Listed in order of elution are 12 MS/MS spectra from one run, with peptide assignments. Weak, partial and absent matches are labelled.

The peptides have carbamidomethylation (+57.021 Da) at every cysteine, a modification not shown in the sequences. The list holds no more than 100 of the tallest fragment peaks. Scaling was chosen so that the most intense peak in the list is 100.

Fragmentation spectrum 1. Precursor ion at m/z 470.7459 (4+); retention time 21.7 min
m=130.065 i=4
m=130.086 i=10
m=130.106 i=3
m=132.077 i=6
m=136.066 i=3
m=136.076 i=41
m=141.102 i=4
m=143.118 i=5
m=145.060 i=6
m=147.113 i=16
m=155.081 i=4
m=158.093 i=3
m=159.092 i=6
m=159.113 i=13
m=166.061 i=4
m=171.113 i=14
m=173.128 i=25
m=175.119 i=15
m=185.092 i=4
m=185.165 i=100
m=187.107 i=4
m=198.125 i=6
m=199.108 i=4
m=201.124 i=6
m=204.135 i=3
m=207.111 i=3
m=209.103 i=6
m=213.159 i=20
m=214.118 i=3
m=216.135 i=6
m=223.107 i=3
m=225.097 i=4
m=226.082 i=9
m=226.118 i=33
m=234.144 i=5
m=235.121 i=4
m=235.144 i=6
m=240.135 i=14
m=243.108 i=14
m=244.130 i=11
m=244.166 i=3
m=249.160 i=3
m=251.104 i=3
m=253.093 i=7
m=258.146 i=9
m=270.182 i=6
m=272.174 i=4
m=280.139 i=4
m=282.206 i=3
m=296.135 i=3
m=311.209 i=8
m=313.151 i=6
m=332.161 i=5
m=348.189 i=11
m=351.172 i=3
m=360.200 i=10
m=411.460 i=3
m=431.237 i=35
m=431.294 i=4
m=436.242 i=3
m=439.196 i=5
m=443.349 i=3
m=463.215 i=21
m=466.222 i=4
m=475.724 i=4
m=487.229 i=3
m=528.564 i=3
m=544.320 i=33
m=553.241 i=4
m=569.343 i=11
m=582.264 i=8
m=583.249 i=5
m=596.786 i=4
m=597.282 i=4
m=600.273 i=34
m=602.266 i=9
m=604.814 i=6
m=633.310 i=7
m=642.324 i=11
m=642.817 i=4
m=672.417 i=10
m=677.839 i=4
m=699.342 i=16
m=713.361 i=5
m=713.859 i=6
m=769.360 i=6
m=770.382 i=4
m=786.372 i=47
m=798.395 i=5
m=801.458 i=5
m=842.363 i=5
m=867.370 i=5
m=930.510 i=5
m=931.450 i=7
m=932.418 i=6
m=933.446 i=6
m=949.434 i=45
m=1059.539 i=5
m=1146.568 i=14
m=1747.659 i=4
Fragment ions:
* 175.119 = y1+ +R
* 360.200 = y3+ +NA
* 431.237 = y4+ +A
* 544.320 = y5+ +L
* 672.417 = y6+ +K
* 801.458 = y7+ +E
* 930.510 = y8+ +E
* 1059.539 = y9+ +E
* 1146.568 = y10+ +S
* 642.324 = y11++ +H
* 677.839 = y12++ +A
* 713.361 = y13++ +A
* 213.159 = b2+ +LV
* 158.093 = y1-NH3+
* 633.310 = y11-H2O++
* 933.446 = b9-NH3+
* 185.165 = a2+
* 280.139 = int AAH
* 296.135 = int AHS
* 713.859 = y13++ 13C
Candidate: LVNQAAHSEEEKLANAR
ID confidence: 0.99
Calculated monoisotopic mass: 1878.9548 Da | Bonds covered: 13 of 16 | Protein: Fimbrin (RRG08_033962, A0AAE0YRL4)

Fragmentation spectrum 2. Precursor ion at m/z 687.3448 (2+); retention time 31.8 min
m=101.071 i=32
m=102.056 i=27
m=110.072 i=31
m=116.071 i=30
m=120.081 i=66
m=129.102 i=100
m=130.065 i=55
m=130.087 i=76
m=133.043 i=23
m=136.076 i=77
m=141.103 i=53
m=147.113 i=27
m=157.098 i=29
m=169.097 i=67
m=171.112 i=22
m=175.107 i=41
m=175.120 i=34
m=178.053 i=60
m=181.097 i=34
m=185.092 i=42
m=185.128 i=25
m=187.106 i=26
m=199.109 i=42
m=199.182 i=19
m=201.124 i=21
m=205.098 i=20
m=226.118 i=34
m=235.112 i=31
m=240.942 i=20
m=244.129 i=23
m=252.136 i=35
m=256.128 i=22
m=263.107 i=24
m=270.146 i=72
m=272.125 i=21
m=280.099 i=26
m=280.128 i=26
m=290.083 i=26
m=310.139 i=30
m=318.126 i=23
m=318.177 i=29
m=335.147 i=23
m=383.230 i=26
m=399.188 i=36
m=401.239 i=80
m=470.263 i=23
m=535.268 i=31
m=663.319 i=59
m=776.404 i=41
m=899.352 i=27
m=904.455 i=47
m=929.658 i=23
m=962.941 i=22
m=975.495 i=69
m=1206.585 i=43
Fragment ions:
* 175.120 = y1+ +R
* 335.147 = y2+ +C
* 535.268 = y4+ +SL
* 663.319 = y5+ +Q
* 776.404 = y6+ +L
* 904.455 = y7+ +Q
* 975.495 = y8+ +A
* 169.097 = b2+ +AP
* 270.146 = b3+ +T
* 399.188 = b4+ +E
* 318.126 = y2-NH3+
* 252.136 = b3-H2O+
* 141.103 = a2+
* 101.071 = imm. Q
* 102.056 = imm. E
* 133.043 = imm. C(cam)
Candidate: APTEAQLQSLCR
ID confidence: 0.99
Calculated monoisotopic mass: 1372.6769 Da | Bonds covered: 9 of 11 | Protein: EF-hand domain-containing protein (RRG08_006486, A0AAE0YAK4)

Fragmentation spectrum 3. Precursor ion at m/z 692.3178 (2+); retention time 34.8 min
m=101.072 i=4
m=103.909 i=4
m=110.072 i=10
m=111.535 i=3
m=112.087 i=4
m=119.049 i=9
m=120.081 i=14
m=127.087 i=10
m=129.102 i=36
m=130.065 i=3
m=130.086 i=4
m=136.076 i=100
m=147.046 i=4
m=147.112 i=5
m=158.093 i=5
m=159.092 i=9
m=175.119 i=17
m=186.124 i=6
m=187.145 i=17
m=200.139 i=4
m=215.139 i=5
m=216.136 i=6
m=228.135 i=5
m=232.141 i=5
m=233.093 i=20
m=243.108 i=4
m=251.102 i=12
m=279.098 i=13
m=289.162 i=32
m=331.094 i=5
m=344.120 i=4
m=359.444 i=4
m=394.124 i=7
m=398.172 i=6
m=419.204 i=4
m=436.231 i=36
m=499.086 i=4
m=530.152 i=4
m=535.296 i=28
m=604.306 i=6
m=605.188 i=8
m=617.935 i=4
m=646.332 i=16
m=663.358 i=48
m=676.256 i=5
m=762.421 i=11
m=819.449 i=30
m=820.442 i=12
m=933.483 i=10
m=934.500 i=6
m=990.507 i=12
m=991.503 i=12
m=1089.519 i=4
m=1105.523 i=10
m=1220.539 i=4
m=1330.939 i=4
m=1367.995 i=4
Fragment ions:
* 175.119 = y1+ +R
* 232.141 = y2+ +G
* 289.162 = y3+ +G
* 436.231 = y4+ +F
* 535.296 = y5+ +V
* 663.358 = y6+ +Q
* 762.421 = y7+ +V
* 819.449 = y8+ +G
* 933.483 = y9+ +N
* 990.507 = y10+ +G
* 1105.523 = y11+ +D
* 279.098 = b2+ +YD
* 394.124 = b3+ +D
* 158.093 = y1-NH3+
* 419.204 = y4-NH3+
* 646.332 = y6-NH3+
* 605.188 = b6-NH3+
* 251.102 = a2+
* 200.139 = int VQ-CO
* 228.135 = int VQ
* 344.120 = int DGNG
* 101.072 = imm. Q
* 112.087 = imm. R-NH3
* 120.081 = imm. F
* 136.076 = imm. Y
* 991.503 = y10+ 13C
Candidate: YDDGNGVQVFGGR
ID confidence: 0.99
Calculated monoisotopic mass: 1382.6215 Da | Bonds covered: 11 of 12 | Protein: VWFD domain-containing protein (RRG08_056551, A0AAE1CXK0)

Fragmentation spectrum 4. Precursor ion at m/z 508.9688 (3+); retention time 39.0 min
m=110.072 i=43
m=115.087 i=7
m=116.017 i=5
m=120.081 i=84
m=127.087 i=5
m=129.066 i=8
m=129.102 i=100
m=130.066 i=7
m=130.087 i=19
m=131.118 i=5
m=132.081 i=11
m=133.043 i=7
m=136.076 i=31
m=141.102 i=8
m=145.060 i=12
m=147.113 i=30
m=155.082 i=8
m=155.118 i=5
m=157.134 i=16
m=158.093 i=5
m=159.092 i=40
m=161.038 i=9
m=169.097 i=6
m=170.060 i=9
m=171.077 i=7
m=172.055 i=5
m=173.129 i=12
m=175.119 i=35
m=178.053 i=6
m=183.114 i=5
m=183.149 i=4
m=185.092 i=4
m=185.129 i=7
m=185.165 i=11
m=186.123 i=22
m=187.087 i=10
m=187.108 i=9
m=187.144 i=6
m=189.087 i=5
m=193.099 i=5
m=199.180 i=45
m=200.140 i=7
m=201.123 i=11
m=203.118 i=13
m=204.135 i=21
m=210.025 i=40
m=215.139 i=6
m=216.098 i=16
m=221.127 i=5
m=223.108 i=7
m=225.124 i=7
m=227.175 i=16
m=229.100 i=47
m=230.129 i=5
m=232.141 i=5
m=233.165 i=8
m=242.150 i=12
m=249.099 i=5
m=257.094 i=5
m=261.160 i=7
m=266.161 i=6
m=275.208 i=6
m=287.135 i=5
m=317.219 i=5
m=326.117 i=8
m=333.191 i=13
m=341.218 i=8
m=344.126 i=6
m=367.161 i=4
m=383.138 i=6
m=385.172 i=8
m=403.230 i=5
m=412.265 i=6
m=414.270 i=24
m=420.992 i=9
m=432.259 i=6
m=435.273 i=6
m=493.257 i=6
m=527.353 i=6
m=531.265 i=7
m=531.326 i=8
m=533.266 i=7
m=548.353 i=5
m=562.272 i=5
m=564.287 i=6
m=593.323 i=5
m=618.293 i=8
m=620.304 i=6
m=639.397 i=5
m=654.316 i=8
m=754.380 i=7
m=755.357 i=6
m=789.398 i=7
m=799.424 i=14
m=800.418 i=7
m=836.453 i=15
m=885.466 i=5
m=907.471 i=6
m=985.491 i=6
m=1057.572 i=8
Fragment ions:
* 147.113 = y1+ +K
* 204.135 = y2+ +G
* 317.219 = y3+ +L
* 414.270 = y4+ +P
* 527.353 = y5+ +I
* 1057.572 = y10+
* 593.323 = y11++ +Q
* 227.175 = b2+ +IL
* 129.102 = y1-H2O+
* 130.087 = y1-NH3+
* 186.123 = y2-H2O+
* 187.108 = y2-NH3+
* 199.180 = a2+
Candidate: ILIQEGTKDIPLGK
ID confidence: 0.90
Calculated monoisotopic mass: 1523.8923 Da | Bonds covered: 8 of 13 | Protein: Acetyltransferase component of pyruvate dehydrogenase complex (RRG08_019310, A0AAE1D205)

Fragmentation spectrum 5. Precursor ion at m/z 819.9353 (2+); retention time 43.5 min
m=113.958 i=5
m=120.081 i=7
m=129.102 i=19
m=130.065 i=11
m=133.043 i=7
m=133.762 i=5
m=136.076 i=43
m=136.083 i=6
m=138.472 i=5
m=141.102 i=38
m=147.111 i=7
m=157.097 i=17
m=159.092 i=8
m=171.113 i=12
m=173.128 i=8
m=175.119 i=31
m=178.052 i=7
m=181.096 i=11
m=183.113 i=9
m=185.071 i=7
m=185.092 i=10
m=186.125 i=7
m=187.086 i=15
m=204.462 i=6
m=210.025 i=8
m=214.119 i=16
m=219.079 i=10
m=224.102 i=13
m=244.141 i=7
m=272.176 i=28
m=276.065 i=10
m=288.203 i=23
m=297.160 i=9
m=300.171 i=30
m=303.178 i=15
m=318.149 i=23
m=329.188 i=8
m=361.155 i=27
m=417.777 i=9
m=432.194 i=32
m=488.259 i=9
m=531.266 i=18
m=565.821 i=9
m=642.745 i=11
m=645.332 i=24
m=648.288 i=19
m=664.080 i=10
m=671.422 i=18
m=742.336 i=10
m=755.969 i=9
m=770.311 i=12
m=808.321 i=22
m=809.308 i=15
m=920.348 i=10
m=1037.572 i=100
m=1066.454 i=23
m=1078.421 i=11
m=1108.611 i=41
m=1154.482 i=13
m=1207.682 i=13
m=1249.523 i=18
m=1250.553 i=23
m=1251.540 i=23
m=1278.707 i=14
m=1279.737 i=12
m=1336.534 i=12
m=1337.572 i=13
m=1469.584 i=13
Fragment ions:
* 175.119 = y1+ +R
* 288.203 = y2+ +L
* 671.422 = y6+
* 1037.572 = y10+
* 1108.611 = y11+ +A
* 1207.682 = y12+ +V
* 1278.707 = y13+ +A
* 214.119 = b2+ +NV
* 361.155 = b3+ +M(+15.99)
* 432.194 = b4+ +A
* 531.266 = b5+ +V
* 186.125 = a2+
* 318.149 = int VM(+15.99)A
Candidate: NVM(+15.99)AVAPGPDVQGVLR
ID confidence: 0.99
Calculated monoisotopic mass: 1637.8559 Da | Bonds covered: 8 of 15 | Protein: Dimethylargininase (RRG08_014953, A0AAE0YBX1)

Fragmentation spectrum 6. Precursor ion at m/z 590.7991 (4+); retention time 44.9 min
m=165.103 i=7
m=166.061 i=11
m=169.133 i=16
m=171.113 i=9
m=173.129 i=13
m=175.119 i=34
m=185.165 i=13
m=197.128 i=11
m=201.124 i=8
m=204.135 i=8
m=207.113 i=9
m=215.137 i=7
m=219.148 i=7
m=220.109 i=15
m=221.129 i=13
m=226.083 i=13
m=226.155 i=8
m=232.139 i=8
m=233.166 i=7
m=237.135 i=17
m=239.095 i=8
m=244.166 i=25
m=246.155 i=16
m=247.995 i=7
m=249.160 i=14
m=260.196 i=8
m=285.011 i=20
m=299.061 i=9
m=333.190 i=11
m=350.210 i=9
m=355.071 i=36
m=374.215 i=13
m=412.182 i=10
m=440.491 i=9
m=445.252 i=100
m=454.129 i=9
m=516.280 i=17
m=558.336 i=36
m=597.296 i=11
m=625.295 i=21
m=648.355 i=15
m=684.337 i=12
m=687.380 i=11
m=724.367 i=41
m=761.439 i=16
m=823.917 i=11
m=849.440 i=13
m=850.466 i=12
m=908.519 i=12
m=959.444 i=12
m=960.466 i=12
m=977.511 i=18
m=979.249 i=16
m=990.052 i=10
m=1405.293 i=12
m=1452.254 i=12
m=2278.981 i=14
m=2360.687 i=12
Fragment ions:
* 175.119 = y1+ +R
* 246.155 = y2+ +A
* 374.215 = y3+ +Q
* 445.252 = y4+ +A
* 558.336 = y5+ +L
* 687.380 = y6+ +E
Candidate: KTEDLQPIRDAYENELAQAR
ID confidence: 0.90
Calculated monoisotopic mass: 2359.1768 Da | Bonds covered: 6 of 19 | Protein: IF rod domain-containing protein (RRG08_050148, A0AAE1ACX6)

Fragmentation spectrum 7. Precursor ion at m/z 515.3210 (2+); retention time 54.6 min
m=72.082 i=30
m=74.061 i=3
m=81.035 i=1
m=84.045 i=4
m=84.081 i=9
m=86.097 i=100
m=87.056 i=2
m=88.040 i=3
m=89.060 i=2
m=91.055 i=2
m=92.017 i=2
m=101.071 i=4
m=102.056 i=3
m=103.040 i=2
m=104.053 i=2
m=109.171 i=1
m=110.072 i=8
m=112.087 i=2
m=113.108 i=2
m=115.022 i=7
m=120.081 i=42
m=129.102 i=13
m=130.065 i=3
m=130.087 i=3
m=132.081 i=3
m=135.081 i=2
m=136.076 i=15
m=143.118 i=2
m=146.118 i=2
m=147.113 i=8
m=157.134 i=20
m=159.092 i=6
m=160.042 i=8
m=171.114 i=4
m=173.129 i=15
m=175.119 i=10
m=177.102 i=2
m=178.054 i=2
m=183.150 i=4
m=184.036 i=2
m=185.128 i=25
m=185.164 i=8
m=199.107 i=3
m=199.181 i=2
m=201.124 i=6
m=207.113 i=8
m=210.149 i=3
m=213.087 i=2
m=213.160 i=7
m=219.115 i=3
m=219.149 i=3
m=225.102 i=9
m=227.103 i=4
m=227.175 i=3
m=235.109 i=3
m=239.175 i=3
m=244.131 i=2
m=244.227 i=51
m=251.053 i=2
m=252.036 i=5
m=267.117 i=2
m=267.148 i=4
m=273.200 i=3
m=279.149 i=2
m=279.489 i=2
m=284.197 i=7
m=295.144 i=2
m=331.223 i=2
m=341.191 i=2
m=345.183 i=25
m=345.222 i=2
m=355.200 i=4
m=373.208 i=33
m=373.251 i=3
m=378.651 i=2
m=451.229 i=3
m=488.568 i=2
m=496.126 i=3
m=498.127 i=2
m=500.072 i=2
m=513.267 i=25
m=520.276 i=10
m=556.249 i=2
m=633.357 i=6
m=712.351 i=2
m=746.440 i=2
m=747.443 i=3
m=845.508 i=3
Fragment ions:
* 147.113 = y1+ +K
* 373.208 = y3+ +PE
* 520.276 = y4+ +F
* 633.357 = y5+ +L
* 746.440 = y6+ +L
* 845.508 = y7+ +V
* 185.128 = b2+ +IA
* 284.197 = b3+ +V
* 129.102 = y1-H2O+
* 130.087 = y1-NH3+
* 355.200 = y3-H2O+
* 157.134 = a2+
* 143.118 = int AV-CO
* 171.114 = int AV
* 185.164 = int VL-CO
* 199.107 = int PE-CO
* 199.181 = int LL-CO
* 213.160 = int VL
* 227.103 = int PE
* 227.175 = int LL
* 72.082 = imm. V
* 84.045 = imm. E-H2O
* 84.081 = imm. K-NH3
* 86.097 = imm. L/I
* 102.056 = imm. E
* 120.081 = imm. F
Candidate: IAVLLFPEK
ID confidence: 0.99
Calculated monoisotopic mass: 1028.6270 Da | Bonds covered: 6 of 8 | Protein: Protein kinase domain-containing protein (RRG08_062807, A0AAE1DPA5)

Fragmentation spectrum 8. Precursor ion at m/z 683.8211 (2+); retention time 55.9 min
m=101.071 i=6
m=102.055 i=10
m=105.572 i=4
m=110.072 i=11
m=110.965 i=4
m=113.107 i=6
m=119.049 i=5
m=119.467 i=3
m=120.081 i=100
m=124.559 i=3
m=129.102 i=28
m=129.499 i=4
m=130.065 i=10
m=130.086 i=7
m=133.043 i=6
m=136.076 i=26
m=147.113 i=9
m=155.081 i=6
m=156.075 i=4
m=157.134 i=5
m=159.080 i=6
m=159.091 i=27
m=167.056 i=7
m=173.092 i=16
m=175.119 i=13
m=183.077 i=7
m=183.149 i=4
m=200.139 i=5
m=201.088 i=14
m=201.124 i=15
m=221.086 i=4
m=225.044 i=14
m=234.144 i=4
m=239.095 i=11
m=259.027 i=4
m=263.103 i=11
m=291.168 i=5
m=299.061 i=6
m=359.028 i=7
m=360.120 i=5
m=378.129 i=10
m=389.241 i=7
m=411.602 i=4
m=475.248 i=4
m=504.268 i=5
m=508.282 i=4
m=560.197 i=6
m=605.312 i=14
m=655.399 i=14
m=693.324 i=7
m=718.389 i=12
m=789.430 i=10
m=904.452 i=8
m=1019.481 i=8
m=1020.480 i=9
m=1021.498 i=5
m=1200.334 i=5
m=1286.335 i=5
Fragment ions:
* 147.113 = y1+ +K
* 389.241 = y3+ +LE
* 504.268 = y4+ +D
* 605.312 = y5+ +T
* 718.389 = y6+ +I
* 789.430 = y7+ +A
* 904.452 = y8+ +D
* 1019.481 = y9+ +D
* 201.088 = b2+ +EA
* 129.102 = y1-H2O+
* 130.086 = y1-NH3+
* 183.077 = b2-H2O+
* 560.197 = b5-H2O+
* 102.055 = a1+
* 173.092 = a2+
* 263.103 = int FD
* 378.129 = int FDD
* 120.081 = imm. F
* 1020.480 = y9+ 13C
Candidate: EAFDDAITDLEK
ID confidence: 0.99
Calculated monoisotopic mass: 1365.6300 Da | Bonds covered: 9 of 11 | Protein: 14-3-3 domain-containing protein (RRG08_023379, A0AAE1BD22)

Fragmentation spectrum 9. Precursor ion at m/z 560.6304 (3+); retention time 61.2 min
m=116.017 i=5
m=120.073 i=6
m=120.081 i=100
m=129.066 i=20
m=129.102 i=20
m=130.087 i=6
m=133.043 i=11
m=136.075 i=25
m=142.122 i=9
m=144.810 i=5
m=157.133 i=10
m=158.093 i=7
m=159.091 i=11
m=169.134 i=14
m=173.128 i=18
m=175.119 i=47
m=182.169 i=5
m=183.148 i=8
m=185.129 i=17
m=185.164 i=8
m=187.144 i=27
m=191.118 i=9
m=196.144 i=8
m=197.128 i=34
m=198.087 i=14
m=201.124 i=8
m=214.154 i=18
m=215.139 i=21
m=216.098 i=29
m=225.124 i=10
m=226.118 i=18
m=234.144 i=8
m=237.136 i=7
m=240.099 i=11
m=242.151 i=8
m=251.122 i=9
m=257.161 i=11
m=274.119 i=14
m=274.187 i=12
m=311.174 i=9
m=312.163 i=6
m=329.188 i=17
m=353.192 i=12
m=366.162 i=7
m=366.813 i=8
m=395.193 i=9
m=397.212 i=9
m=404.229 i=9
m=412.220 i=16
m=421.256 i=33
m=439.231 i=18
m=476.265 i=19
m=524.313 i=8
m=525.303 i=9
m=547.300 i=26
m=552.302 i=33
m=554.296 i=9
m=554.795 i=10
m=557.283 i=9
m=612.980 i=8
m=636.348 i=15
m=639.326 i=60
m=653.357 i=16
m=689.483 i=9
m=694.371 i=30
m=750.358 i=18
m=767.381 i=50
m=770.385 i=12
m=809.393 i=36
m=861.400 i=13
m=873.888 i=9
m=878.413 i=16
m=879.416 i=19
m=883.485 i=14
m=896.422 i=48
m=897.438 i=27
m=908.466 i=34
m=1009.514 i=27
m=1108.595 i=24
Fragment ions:
* 175.119 = y1+ +R
* 274.187 = y2+ +V
* 421.256 = y3+ +F
* 552.302 = y4+ +M
* 639.326 = y5+ +S
* 767.381 = y6+ +Q
* 896.422 = y7+ +E
* 1009.514 = y8+ +I
* 242.151 = b2+ +QI
* 329.188 = b3+ +S
* 158.093 = y1-NH3+
* 257.161 = y2-NH3+
* 404.229 = y3-NH3+
* 750.358 = y6-NH3+
* 878.413 = y7-H2O+
* 879.416 = y7-NH3+
* 225.124 = b2-NH3+
* 311.174 = b3-H2O+
* 439.231 = b4-H2O+
* 653.357 = b6-H2O+
* 214.154 = a2+
* 173.128 = int IS-CO
* 187.144 = int LT-CO
* 197.128 = int LT-H2O
* 198.087 = int SQ-H2O
* 201.124 = int IS
* 215.139 = int LT
* 216.098 = int SQ
* 120.081 = imm. F
Candidate: QISQLTIEQSMFVR
ID confidence: 0.99
Calculated monoisotopic mass: 1678.8712 Da | Bonds covered: 10 of 13 | Protein: VWFD domain-containing protein (RRG08_056551, A0AAE1CXK0)

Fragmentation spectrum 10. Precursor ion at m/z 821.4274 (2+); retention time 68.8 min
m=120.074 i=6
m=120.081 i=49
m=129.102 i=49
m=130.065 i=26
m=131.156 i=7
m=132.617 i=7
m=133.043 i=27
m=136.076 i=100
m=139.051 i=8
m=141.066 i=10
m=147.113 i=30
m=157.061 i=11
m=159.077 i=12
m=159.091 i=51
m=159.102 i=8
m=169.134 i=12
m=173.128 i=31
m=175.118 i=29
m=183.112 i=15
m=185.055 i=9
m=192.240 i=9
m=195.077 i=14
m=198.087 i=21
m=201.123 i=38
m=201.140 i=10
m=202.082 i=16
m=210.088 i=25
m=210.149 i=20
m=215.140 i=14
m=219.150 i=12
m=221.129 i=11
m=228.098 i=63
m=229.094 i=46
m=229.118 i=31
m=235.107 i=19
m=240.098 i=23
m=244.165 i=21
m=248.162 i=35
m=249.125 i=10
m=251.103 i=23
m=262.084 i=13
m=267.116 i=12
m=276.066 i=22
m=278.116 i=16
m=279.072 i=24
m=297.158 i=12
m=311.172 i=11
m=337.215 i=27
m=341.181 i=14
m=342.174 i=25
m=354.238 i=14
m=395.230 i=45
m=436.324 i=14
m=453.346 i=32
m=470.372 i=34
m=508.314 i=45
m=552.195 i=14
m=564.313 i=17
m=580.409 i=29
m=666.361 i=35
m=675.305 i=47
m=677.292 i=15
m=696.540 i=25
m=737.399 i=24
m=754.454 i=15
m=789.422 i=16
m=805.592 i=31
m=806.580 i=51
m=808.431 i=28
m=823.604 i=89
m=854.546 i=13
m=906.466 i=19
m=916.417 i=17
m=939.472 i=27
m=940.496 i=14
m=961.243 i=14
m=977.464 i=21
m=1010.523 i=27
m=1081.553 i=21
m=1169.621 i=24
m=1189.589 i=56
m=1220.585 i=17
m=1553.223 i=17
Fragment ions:
* 147.113 = y1+ +K
* 248.162 = y2+ +T
* 395.230 = y3+ +F
* 508.314 = y4+ +I
* 754.454 = y6+ +FV
* 1169.621 = y10+
* 159.077 = b2+ +AS
* 129.102 = y1-H2O+
* 141.066 = b2-H2O+
* 228.098 = b3-H2O+
* 341.181 = b4-H2O+
* 120.081 = imm. F
Candidate: ASSLNSNDVFVIFTK
ID confidence: 0.99
Calculated monoisotopic mass: 1640.8410 Da | Bonds covered: 7 of 14 | Protein: HP domain-containing protein (RRG08_040596, A0AAE0YLC6)

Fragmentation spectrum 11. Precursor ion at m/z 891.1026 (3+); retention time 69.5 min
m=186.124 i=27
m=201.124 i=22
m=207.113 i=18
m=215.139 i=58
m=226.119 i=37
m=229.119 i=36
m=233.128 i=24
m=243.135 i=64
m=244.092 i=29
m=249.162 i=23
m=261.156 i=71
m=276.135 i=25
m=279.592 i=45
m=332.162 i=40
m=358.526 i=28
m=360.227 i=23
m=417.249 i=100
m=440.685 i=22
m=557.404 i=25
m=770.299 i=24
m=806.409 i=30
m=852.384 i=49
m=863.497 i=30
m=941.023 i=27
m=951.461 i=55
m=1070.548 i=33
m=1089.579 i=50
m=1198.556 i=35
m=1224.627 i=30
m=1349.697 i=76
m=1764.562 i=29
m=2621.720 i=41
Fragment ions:
* 261.156 = y3+ +GGK
* 360.227 = y4+ +V
* 417.249 = y5+ +G
* 863.497 = y9+
* 243.135 = b2+ +IE
* 186.124 = y2-H2O+
* 215.139 = a2+
Candidate: IENCNYACELGNKLEFSLVGVGGK
ID confidence: 0.60
Lower-ranked matches: something else, probability 0.40

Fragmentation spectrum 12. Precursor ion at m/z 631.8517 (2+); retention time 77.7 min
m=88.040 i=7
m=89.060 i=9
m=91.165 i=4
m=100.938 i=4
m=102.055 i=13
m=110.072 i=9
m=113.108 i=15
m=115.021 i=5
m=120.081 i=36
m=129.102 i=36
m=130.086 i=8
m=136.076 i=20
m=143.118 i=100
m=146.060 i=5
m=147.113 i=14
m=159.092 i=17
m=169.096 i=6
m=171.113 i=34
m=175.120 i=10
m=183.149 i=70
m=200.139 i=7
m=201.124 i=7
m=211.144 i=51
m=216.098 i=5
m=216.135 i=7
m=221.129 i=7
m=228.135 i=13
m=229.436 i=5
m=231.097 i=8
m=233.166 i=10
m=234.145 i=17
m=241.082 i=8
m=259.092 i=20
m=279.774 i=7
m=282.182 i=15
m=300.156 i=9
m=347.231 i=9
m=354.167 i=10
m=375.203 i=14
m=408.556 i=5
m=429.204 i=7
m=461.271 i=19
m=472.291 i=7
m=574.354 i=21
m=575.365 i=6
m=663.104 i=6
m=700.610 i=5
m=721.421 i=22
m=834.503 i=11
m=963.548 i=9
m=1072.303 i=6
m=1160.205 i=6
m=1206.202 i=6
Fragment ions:
* 147.113 = y1+ +K
* 234.145 = y2+ +S
* 347.231 = y3+ +L
* 461.271 = y4+ +N
* 574.354 = y5+ +L
* 721.421 = y6+ +F
* 834.503 = y7+ +L
* 963.548 = y8+ +E
* 171.113 = b2+ +GI
* 300.156 = b3+ +E
* 429.204 = b4+ +E
* 129.102 = y1-H2O+
* 130.086 = y1-NH3+
* 216.135 = y2-H2O+
* 143.118 = a2+
* 200.139 = int LN-CO
* 201.124 = int LS
* 228.135 = int LN
* 231.097 = int EE-CO
* 241.082 = int EE-H2O
* 259.092 = int EE
* 375.203 = int FLN
* 102.055 = imm. E
* 120.081 = imm. F
Candidate: GIEELFLNLSK
ID confidence: 0.99
Calculated monoisotopic mass: 1261.6918 Da | Bonds covered: 9 of 10 | Protein: Ras-related protein Rab-21 (RRG08_065970, A0AAE1DFI0)

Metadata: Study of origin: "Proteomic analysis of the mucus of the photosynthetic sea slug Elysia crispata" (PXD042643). Taxon: Elysia crispata. Mucus extracted in Tris/urea/SDS buffer, reduced, alkylated, acetone-precipitated; SDS-PAGE, in-gel trypsin digestion; nanoLC (EASY-Spray C18, 120 min gradient) on Q Exactive Orbitrap MS/MS. The peptides come from proteins digested with trypsin. Peptides were fragmented with HCD and the spectra were recorded on Q Exactive.